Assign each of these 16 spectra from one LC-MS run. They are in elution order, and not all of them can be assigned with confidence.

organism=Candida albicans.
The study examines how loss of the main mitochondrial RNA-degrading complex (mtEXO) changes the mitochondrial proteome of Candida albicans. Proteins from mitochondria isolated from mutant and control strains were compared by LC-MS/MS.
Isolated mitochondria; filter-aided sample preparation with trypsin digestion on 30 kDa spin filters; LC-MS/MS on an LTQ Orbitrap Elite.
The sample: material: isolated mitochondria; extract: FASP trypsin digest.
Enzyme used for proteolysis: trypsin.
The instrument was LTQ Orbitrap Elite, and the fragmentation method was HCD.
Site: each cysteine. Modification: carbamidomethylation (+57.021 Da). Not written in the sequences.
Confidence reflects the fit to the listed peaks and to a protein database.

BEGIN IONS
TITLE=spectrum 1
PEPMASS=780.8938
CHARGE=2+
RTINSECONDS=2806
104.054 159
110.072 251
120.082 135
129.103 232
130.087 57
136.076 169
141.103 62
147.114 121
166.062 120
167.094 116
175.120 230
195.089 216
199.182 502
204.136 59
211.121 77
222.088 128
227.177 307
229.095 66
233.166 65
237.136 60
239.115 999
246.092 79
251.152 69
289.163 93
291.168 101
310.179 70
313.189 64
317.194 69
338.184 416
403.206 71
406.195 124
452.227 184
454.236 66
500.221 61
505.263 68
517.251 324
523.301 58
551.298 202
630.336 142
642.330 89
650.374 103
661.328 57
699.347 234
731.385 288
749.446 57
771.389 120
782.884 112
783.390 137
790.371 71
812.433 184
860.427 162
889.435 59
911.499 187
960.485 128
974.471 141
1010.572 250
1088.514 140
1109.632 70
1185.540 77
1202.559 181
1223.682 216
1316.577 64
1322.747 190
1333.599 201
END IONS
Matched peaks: 175.12 = y1; 289.16 = y2; 403.21 = y3; 517.25 = y4; 630.34 = y5; 731.39 = y6; 860.43 = y7; 974.47 = y8; 1088.51 = y9; 1202.56 = y10; 1333.60 = y11; 227.18 = b2; 500.22 = y4-17; 1185.54 = y10-17; 1316.58 = y11-17; 199.18 = a2; 771.39 = precursor-18^2; 104.05 = immonium M
Peptide call: LIMNNNETINNNR as its M+1 isotope
Confidence in the match: high, 90%
Elemental formula: C62H106N22O23S
Matched intensity: 33%
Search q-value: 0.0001

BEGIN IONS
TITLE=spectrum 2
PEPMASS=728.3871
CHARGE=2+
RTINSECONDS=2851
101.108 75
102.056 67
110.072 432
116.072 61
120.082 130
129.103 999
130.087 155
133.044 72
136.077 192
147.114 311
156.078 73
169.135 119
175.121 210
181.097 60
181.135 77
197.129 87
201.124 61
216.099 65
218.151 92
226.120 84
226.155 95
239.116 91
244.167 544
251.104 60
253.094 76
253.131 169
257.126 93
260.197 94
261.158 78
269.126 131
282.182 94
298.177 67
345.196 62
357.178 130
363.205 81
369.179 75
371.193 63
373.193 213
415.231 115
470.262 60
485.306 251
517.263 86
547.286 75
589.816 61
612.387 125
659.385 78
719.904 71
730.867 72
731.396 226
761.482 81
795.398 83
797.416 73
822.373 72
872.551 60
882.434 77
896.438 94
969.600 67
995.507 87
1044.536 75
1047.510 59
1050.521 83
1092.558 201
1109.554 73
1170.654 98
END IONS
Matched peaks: 147.11 = y1; 244.17 = y2; 795.40 = y7; 896.44 = y8; 995.51 = y9; 1092.56 = y10; 363.21 = b3; 129.10 = y1-18; 130.09 = y1-17; 226.16 = y2-18; 298.18 = y3-17; 345.20 = b3-18; 101.11 = a1; 102.06 = immonium E; 120.08 = immonium F; 136.08 = immonium Y
Peptide call: KSFPVTESYTAPK as its M+1 isotope
Confidence in the match: very high, 99%
Elemental formula: C67H103N15O21
Matched intensity: 40%
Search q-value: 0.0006

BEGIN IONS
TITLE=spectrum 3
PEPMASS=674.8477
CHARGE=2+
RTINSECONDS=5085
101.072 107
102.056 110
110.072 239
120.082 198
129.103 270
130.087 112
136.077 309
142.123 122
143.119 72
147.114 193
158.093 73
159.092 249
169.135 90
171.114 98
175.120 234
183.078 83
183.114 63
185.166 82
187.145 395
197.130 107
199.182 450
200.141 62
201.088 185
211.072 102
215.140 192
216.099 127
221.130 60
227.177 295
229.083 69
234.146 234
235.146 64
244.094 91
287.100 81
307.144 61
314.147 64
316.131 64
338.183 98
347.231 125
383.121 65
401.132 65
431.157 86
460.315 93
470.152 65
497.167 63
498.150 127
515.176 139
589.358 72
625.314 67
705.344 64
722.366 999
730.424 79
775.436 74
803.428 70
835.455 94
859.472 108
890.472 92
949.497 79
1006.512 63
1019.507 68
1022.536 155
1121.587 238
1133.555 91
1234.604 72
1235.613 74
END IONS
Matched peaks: 147.11 = y1; 234.15 = y2; 347.23 = y3; 460.32 = y4; 589.36 = y5; 775.44 = y6; 890.47 = y7; 1019.51 = y8; 1133.56 = y9; 1234.60 = y10; 215.14 = b2; 129.10 = y1-18; 130.09 = y1-17; 197.13 = b2-18; 187.15 = a2; 431.16 = int. EDW; 102.06 = immonium E; 159.09 = immonium W; 1235.61 = y10 13C
Peptide call: ITNEDWEIISK as its M+1 isotope
Confidence in the match: very high, 99%
Elemental formula: C60H94N14O21
Matched intensity: 30%
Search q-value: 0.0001

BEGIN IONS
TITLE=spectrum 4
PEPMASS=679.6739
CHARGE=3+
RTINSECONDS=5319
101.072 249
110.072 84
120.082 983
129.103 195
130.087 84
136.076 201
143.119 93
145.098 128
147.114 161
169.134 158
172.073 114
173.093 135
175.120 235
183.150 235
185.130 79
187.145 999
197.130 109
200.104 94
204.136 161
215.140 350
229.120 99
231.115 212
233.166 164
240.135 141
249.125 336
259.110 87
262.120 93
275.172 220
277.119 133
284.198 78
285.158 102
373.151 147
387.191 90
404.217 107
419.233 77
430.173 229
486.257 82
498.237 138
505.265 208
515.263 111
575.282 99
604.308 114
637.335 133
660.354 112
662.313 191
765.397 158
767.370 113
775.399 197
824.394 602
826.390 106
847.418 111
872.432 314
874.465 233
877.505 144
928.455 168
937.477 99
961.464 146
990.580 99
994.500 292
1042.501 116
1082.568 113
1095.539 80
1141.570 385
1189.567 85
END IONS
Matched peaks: 147.11 = y1; 204.14 = y2; 275.17 = y3; 404.22 = y4; 505.27 = y5; 847.42 = y8; 961.46 = y9; 277.12 = b2; 129.10 = y1-18; 130.09 = y1-17; 387.19 = y4-17; 259.11 = b2-18; 373.15 = b3-18; 430.17 = b4-18; 249.13 = a2; 284.20 = int. GII; 285.16 = int. NGI; 101.07 = immonium Q; 120.08 = immonium F
Peptide call: EFNGIIAQTTNDNITEAGK as its M+1 isotope
Confidence in the match: high, 90%
Elemental formula: C86H138N24O33
Matched intensity: 32%
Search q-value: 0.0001

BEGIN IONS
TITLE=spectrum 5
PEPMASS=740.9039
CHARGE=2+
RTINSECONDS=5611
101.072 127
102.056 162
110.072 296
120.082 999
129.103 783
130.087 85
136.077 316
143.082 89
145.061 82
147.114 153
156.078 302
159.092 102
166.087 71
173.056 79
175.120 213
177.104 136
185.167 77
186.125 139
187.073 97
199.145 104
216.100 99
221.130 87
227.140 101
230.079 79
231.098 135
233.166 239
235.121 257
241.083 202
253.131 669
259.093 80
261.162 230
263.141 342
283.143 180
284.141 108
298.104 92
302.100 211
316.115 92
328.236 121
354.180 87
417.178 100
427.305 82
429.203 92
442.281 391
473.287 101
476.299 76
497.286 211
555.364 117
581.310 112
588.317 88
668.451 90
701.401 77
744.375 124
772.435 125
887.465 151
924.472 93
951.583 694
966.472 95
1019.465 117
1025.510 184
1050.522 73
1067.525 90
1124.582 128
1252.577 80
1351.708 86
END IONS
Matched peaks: 175.12 = y1; 442.28 = y4; 924.47 = y8; 1025.51 = y9; 1124.58 = y10; 1351.71 = y13; 186.13 = b2; 744.38 = y7-17; 701.40 = b7-18; 120.08 = immonium F; 136.08 = immonium Y
Peptide call: KGGIVTYFGDIGPR as its M+1 isotope
Confidence in the match: very high, 99%
Elemental formula: C68H106N18O19
Matched intensity: 24%
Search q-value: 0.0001

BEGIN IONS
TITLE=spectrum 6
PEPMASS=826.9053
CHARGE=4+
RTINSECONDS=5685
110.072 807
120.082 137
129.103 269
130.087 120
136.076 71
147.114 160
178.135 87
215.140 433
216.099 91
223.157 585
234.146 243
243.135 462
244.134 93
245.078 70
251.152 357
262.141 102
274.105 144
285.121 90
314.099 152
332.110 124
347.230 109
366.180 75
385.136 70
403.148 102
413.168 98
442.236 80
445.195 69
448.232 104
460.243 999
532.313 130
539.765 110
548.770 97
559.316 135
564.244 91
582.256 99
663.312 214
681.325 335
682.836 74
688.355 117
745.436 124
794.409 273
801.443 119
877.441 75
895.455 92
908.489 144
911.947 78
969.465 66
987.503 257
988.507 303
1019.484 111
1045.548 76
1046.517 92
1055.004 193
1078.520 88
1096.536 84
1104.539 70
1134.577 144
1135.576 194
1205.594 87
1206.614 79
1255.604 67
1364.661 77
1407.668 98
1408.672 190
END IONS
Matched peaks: 147.11 = y1; 234.15 = y2; 347.23 = y3; 532.31 = y5; 908.49 = y8; 1045.55 = y9; 1364.66 = y12; 682.84 = y12^2; 1019.48 = y18^2; 1055.00 = y19^2; 1104.54 = y20^2; 1255.60 = y23^2; 251.15 = b2; 366.18 = b3; 582.26 = b5; 681.33 = b6; 794.41 = b7; 895.46 = b8; 448.23 = b8^2; 1096.54 = b10; 548.77 = b10^2; 129.10 = y1-18; 130.09 = y1-17; 564.24 = b5-18; 663.31 = b6-18; 877.44 = b8-18; 1078.52 = b10-18; 539.77 = b10-18^2; 223.16 = a2; 215.14 = int. IT; 216.10 = int. TN; 245.08 = int. DE; 314.10 = int. DES-18; 332.11 = int. DES; 445.20 = int. IDES; 110.07 = immonium H; 120.08 = immonium F; 136.08 = immonium Y
Peptide call: HIDESVITNSVATDKDVDGFDHYNVGQLSK as its M+1 isotope
Confidence in the match: very high, 99%
Elemental formula: C142H219N39O52
Matched intensity: 59%
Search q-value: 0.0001

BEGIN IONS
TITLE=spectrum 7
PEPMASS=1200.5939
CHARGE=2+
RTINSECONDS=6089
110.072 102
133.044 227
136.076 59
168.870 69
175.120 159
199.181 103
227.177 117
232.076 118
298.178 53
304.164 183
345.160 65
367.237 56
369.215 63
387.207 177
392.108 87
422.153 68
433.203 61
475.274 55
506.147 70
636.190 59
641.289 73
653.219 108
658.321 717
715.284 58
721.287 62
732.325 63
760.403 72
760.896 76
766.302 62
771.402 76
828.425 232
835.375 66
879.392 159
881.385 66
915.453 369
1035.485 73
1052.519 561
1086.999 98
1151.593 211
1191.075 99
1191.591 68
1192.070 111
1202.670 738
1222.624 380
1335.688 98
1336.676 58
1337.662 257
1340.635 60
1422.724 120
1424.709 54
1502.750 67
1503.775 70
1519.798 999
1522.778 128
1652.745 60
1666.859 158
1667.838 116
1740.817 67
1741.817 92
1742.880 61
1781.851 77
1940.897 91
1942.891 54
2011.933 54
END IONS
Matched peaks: 175.12 = y1; 304.16 = y2; 433.20 = y3; 658.32 = y5; 771.40 = y6; 828.43 = y7; 915.45 = y8; 1052.52 = y9; 1151.59 = y10; 1222.62 = y11; 1335.69 = y12; 1422.72 = y13; 1519.80 = y14; 760.40 = y14^2; 1666.86 = y15; 227.18 = b2; 387.21 = b3; 732.33 = b6; 879.39 = b7; 641.29 = y5-17; 1035.49 = y9-17; 1502.75 = y14-17; 715.28 = b6-17; 199.18 = a2; 1191.08 = precursor-17^2; 232.08 = int. CA; 298.18 = int. PSI; 345.16 = int. LCA; 369.22 = int. PSIA; 392.11 = int. CAC; 422.15 = int. CNF; 110.07 = immonium H; 133.04 = immonium C(cam)
Peptide call: LLCACNFPSIAVHSGLPQEER as its M+2 isotope
Confidence in the match: very high, 99%
Elemental formula: C103H164N30O32S2
Matched intensity: 66%
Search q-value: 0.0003

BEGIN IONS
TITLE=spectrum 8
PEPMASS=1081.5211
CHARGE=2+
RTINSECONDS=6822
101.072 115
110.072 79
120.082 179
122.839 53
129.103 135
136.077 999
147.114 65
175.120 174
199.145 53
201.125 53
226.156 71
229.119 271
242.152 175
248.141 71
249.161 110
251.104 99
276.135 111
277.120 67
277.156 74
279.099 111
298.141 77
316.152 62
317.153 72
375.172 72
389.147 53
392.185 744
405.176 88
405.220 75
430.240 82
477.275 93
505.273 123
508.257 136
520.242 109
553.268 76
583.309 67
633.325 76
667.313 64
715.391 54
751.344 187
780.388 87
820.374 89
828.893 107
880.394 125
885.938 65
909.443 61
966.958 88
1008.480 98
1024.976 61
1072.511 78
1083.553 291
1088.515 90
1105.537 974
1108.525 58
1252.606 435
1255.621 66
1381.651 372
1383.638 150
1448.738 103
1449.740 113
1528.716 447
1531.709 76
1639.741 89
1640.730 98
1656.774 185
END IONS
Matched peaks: 175.12 = y1; 508.26 = y4; 751.34 = y6; 880.39 = y7; 1008.48 = y8; 1105.54 = y9; 553.27 = y9^2; 1252.61 = y10; 1381.65 = y11; 1528.72 = y12; 1656.77 = y13; 828.89 = y13^2; 966.96 = y15^2; 229.12 = b2; 392.19 = b3; 505.27 = b4; 633.33 = b5; 780.39 = b6; 909.44 = b7; 1088.52 = y9-17; 1639.74 = y13-17; 820.37 = y13-17^2; 201.13 = a2; 477.28 = a4; 1072.51 = precursor-17^2; 226.16 = int. PK; 242.15 = int. LQ; 248.14 = int. QF-28; 249.16 = int. YL-28; 251.10 = int. DY-28; 276.14 = int. QF; 277.12 = int. FE; 277.16 = int. YL; 279.10 = int. DY; 405.18 = int. QFE; 520.24 = int. DYLQ; 101.07 = immonium Q; 120.08 = immonium F; 136.08 = immonium Y
Peptide call: IDYLQFEFPKENEMTTR as its M+1 isotope
Confidence in the match: very high, 99%
Elemental formula: C97H145N23O31S
Matched intensity: 78%
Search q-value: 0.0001

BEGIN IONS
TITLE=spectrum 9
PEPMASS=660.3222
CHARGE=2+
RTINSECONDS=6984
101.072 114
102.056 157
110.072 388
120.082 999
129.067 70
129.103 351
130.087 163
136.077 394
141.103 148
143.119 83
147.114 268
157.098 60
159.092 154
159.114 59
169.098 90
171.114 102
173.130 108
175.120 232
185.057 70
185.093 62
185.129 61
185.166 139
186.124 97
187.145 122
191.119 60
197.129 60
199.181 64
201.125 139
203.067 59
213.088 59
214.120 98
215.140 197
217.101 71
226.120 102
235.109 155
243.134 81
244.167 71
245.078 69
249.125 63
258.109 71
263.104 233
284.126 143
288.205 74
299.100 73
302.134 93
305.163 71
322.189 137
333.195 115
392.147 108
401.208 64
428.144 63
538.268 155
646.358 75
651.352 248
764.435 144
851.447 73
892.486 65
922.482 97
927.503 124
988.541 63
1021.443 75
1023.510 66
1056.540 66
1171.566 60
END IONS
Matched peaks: 175.12 = y1; 322.19 = y2; 538.27 = y4; 651.35 = y5; 764.44 = y6; 927.50 = y7; 1056.54 = y8; 1171.57 = y9; 263.10 = b2; 392.15 = b3; 305.16 = y2-17; 235.11 = a2; 102.06 = immonium E; 120.08 = immonium F; 136.08 = immonium Y
Peptide call: FDEYLISEFR as its M+1 isotope
Confidence in the match: very high, 99%
Elemental formula: C62H87N13O19
Matched intensity: 39%
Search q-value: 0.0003

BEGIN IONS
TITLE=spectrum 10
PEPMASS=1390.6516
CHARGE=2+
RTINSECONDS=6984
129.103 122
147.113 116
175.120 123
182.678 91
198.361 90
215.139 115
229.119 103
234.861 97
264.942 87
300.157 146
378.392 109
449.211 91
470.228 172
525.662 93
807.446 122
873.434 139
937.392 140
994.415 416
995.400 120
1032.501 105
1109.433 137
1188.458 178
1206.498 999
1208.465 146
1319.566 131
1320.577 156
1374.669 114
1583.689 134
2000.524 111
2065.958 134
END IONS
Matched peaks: 147.11 = y1; 937.39 = y11; 994.42 = y12; 1109.43 = y13; 1206.50 = y14; 1319.57 = y15; 1583.69 = y17; 229.12 = b2; 300.16 = b3; 873.43 = b9; 129.10 = y1-18; 470.23 = b5-18; 215.14 = int. TL; 1320.58 = y15 13C
Peptide call: DIASTLANSPNITYLPN(+0.98)GGAGGSDSDGSK
Confidence in the match: high, 85%
Alternative assignments: anything else (very low, 15%)
Elemental formula: C115H182N32O48
Mass error: +3.7 ppm
Matched intensity: 63%
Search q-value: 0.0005

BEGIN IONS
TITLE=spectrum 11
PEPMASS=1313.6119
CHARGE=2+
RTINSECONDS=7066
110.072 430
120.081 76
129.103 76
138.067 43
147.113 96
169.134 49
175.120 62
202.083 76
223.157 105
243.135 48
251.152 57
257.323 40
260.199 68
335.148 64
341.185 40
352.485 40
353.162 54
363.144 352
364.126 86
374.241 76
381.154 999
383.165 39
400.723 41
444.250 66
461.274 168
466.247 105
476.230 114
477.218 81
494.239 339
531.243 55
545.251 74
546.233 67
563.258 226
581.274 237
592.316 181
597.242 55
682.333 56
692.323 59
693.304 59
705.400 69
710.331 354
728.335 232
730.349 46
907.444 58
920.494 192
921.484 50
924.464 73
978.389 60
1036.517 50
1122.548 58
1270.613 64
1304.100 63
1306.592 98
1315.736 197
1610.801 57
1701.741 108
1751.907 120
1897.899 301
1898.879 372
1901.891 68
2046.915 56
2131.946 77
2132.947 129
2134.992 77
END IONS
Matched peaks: 147.11 = y1; 260.20 = y2; 374.24 = y3; 461.27 = y4; 592.32 = y5; 705.40 = y6; 920.49 = y8; 1122.55 = y10; 1897.90 = y17; 381.15 = b3; 494.24 = b4; 581.27 = b5; 728.34 = b6; 924.46 = b8; 129.10 = y1-18; 444.25 = y4-17; 363.14 = b3-18; 364.13 = b3-17; 476.23 = b4-18; 477.22 = b4-17; 563.26 = b5-18; 710.33 = b6-18; 907.44 = b8-17; 353.16 = a3; 466.25 = a4; 1304.10 = precursor-18^2; 202.08 = int. SN; 223.16 = int. HI-28; 251.15 = int. HI; 110.07 = immonium H; 120.08 = immonium F
Peptide call: ENHISFPVGNCTFSDSQIMSNLK as its M+1 isotope
Confidence in the match: high, 85%
Alternative assignments: ENHISFPVGN(+0.98)CTFSDSQIMSNLK (very low, 15%)
Either deamidation, or the instrument picked a heavier isotope.
Elemental formula: C112H173N31O38S2
Matched intensity: 68%
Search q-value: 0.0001

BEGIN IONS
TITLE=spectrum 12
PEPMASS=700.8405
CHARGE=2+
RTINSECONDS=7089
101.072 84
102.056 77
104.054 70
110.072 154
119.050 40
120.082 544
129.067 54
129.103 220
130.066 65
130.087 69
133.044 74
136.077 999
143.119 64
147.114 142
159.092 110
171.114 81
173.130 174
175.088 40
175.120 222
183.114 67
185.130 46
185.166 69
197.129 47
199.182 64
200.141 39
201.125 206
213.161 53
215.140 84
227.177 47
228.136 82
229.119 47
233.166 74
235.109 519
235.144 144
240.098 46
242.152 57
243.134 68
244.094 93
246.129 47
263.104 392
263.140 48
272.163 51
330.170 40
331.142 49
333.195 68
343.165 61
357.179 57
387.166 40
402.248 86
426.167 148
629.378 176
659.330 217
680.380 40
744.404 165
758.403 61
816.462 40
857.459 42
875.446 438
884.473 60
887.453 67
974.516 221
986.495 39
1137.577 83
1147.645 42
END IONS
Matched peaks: 175.12 = y1; 402.25 = y4; 629.38 = y6; 744.40 = y7; 875.45 = y8; 974.52 = y9; 1137.58 = y10; 263.10 = b2; 426.17 = b3; 235.11 = a2; 143.12 = int. IG-28; 171.11 = int. IG; 200.14 = int. NI-28; 228.14 = int. NI; 235.14 = int. YV-28; 263.14 = int. YV; 343.17 = int. DNI; 104.05 = immonium M; 120.08 = immonium F; 136.08 = immonium Y
Peptide call: DFYVMDNIGGIR as its M+1 isotope
Confidence in the match: very high, 99%
Elemental formula: C62H94N16O19S
Matched intensity: 58%
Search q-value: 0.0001

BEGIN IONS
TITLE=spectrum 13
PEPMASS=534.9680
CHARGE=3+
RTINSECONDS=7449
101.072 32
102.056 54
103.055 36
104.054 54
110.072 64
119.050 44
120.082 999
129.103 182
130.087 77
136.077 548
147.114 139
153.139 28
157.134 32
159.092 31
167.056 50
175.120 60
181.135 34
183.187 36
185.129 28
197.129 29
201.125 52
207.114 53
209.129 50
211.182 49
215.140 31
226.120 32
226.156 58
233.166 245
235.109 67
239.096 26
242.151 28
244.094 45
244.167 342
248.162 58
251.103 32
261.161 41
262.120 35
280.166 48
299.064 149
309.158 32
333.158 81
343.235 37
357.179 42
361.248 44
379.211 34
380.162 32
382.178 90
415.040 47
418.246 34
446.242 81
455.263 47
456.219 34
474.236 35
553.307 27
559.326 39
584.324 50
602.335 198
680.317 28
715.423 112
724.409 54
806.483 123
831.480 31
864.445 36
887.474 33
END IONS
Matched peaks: 147.11 = y1; 244.17 = y2; 343.24 = y3; 724.41 = y6; 887.47 = y7; 226.16 = b2; 455.26 = b5; 602.34 = b6; 715.42 = b7; 129.10 = y1-18; 130.09 = y1-17; 209.13 = b2-17; 280.17 = b3-17; 584.32 = b6-18; 197.13 = int. VP; 207.11 = int. SF-28; 226.12 = int. PAG; 233.17 = int. FI-28; 235.11 = int. SF; 251.10 = int. YS; 261.16 = int. FI; 382.18 = int. SFF; 474.24 = int. PAGTF; 120.08 = immonium F; 136.08 = immonium Y
Peptide call: KPAGTFIYSFFVPK as its M+1 isotope
Confidence in the match: very high, 99%
Elemental formula: C81H116N16O18
Matched intensity: 67%
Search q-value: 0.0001

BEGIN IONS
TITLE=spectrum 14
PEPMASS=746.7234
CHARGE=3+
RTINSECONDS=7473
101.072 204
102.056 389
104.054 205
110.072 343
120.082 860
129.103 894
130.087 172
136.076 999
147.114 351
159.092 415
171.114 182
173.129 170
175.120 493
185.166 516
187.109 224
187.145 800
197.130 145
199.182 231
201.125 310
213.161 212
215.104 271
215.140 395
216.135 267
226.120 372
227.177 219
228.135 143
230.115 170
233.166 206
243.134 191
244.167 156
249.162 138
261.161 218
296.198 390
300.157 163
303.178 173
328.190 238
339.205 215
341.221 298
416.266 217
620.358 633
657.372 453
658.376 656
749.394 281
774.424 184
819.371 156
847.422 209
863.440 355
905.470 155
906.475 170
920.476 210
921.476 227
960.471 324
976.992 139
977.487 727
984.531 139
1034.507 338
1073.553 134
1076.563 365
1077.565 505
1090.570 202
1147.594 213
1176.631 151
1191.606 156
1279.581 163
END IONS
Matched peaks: 175.12 = y1; 303.18 = y2; 416.27 = y3; 620.36 = y5; 749.39 = y6; 863.44 = y7; 977.49 = y8; 1090.57 = y9; 216.14 = b2; 774.42 = b7; 905.47 = b8; 1034.51 = b9; 1147.59 = b10; 960.47 = y8-17; 1073.55 = y9-17; 339.21 = int. PQL; 341.22 = int. LLN; 101.07 = immonium Q; 102.06 = immonium E; 104.05 = immonium M; 120.08 = immonium F; 136.08 = immonium Y; 906.48 = b8 13C
Peptide call: SKPQLGYMELLNNEGFLQR as its M+1 isotope
Confidence in the match: very high, 99%
Elemental formula: C99H157N27O30S
Matched intensity: 41%
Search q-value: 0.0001

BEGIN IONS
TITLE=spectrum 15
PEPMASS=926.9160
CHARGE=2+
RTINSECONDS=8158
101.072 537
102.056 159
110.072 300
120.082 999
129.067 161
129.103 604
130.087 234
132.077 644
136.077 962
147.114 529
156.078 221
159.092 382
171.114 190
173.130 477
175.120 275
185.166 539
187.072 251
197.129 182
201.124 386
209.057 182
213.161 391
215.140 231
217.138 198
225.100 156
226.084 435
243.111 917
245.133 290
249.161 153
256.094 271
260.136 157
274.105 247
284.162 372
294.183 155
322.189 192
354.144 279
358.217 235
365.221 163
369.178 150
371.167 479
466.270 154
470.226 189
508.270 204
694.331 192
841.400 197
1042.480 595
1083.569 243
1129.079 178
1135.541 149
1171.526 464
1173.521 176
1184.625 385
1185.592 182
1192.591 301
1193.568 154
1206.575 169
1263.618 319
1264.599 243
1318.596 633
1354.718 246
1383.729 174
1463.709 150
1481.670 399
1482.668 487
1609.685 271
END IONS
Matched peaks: 175.12 = y1; 322.19 = y2; 508.27 = y3; 694.33 = y5; 841.40 = y6; 1042.48 = y8; 1171.53 = y9; 1318.60 = y10; 1481.67 = y11; 243.11 = b2; 371.17 = b3; 225.10 = b2-18; 226.08 = b2-17; 354.14 = b3-17; 101.07 = immonium Q; 102.06 = immonium E; 120.08 = immonium F; 136.08 = immonium Y; 159.09 = immonium W; 1482.67 = y11 13C
Peptide call: NQQYFESNFGEWFR as its M+1 isotope
Confidence in the match: very high, 99%
Elemental formula: C86H110N22O25
Matched intensity: 44%
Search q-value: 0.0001

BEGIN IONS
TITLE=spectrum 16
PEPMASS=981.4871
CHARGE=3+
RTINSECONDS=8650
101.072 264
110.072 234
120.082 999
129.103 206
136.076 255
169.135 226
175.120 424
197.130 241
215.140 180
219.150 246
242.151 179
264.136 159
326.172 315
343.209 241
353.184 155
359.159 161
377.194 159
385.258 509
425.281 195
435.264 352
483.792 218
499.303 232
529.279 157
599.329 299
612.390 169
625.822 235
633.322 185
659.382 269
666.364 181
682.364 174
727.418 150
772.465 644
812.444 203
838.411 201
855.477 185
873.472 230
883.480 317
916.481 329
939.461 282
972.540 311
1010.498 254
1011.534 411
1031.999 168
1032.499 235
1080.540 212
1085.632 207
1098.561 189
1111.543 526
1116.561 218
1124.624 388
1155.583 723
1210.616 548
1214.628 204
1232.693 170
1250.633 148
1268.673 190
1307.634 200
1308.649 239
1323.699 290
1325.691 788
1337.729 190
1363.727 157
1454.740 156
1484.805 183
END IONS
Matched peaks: 175.12 = y1; 633.32 = y5; 916.48 = y8; 1307.63 = b11; 1214.63 = y21-18^2; 101.07 = a1; 264.14 = a2; 110.07 = immonium H; 120.08 = immonium F; 136.08 = immonium Y; 1308.65 = b11 13C
Peptide call: QYGFQ(+0.98)DIIMPIDIVYNNPSVSPHHR as its M+1 isotope
Confidence in the match: very low, 15%
Alternative assignments: Q(+0.98)YGFQDIIMPIDIVYNNPSVSPHHR as its M+1 isotope (very low, 10%); QYGFQDIIMPIDIVYNNPSVSPHHR as its M+2 isotope (very low, 5%); anything else (moderate, 70%)
Either deamidation, or the instrument picked a heavier isotope.